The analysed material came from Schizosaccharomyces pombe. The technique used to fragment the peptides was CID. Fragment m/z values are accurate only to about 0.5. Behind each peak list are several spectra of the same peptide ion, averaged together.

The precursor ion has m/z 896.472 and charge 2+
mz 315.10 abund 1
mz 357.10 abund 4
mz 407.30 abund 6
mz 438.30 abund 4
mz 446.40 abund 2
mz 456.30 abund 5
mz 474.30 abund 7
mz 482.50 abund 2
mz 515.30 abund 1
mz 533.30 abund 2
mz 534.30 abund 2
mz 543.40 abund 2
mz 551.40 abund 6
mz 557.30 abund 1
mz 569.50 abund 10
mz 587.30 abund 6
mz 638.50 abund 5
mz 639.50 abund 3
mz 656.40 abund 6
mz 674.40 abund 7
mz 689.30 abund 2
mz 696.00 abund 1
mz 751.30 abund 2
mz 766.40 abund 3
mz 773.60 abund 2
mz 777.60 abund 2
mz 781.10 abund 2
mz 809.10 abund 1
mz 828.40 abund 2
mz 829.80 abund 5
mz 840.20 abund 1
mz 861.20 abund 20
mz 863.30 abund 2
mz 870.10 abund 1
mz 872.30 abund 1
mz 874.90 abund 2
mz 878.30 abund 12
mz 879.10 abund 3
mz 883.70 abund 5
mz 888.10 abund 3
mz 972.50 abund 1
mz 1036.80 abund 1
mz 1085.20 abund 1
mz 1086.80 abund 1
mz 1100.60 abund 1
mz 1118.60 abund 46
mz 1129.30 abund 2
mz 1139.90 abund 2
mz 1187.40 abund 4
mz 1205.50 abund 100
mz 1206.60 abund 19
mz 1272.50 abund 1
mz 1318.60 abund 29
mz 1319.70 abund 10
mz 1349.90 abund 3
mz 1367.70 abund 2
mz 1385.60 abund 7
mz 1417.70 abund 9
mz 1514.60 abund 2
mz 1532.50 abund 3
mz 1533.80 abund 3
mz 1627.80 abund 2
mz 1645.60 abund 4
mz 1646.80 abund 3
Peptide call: SSSIVISPEDQEIFLK
Probability correct: 0.99
Modifications: none | Molecular formula: C80H130N18O28 | Cleavages seen: 6 of 15 | Taxon: Schizosaccharomyces pombe | Residues whose order the peaks leave open: S1-I4, P8-I13, F14-L15
Peak identities:
1205.50	y10
1118.60	y9
1318.60	y11
1206.60	y10 isotope
1319.70	y11 isotope
569.50	b6-H2O
1417.70	y12
474.30	b5
1385.60	b13
674.40	b7
656.40	b7-H2O
407.30	y3
587.30	b6
456.30	b5-H2O
1645.60	b15
357.10	b4-H2O
446.40	a5
1367.70	b13-H2O
1514.60	b14-H2O